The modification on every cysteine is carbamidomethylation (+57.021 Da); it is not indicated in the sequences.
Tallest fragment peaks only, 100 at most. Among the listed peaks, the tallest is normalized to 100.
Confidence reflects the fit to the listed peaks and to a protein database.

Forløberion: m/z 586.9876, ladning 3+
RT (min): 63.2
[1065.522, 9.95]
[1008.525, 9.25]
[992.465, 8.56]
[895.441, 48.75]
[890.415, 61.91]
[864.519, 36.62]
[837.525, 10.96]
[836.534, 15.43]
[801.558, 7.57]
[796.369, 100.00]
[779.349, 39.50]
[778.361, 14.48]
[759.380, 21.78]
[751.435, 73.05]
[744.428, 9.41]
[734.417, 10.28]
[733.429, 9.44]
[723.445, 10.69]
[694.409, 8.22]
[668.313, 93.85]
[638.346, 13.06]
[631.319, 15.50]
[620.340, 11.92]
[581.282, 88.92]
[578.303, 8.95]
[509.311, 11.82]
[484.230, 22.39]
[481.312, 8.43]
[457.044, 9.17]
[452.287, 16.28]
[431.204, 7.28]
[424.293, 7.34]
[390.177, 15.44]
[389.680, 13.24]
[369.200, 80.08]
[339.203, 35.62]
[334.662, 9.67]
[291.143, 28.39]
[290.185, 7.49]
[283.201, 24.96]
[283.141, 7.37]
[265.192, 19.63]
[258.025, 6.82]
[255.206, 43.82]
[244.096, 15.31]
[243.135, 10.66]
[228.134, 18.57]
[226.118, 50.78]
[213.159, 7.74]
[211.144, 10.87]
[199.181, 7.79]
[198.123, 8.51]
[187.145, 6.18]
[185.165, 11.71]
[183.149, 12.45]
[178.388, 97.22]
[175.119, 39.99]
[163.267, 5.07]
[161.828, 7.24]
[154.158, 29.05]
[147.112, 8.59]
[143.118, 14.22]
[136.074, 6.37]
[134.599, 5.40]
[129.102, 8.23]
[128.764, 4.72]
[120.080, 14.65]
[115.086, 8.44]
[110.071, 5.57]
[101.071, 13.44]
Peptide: PQLLELGLVQSPDGHR
Probability: 0.99
Could also be: none
PTMs: none | Chemical formula: C77H127N23O24 | Calculated monoisotopic mass: 1757.9424 Da | Matched intensity: 61% | Cleavages seen: 12 of 15 | Species: Homo sapiens | Order not shown by the fragments: P1-Q2, E5-L6, G14-H15
Fragment annotation: immonium Q 101.071 | immonium H 110.071 | y1 175.119 | LV-CO internal 185.165 | a2 198.123 | LV internal 213.159 | b2 226.118 | VQ internal 228.134 | LE internal 243.135 | y5^2+ 291.143 | y6^2+ 334.662 | b3 339.203 | y3 369.200 | y7-H2O^2+ 389.680 | y7-NH3^2+ 390.177 | a4 424.293 | b4 452.287 | y4 484.230 | y5 581.282 | y6 668.313 | b6 694.409 | a7 723.445 | b7-H2O 733.429 | b7-NH3 734.417 | b7 751.435 | y7-H2O 778.361 | y7-NH3 779.349 | y7 796.369 | b8 864.519 | y8 895.441 | y9 1008.525

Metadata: Species of origin: Homo sapiens. Experimental condition: material: facial skin (microdermabrasion sample). Proteolysis was carried out with trypsin. MS/MS on Orbitrap Fusion Lumos, fragmentation by HCD.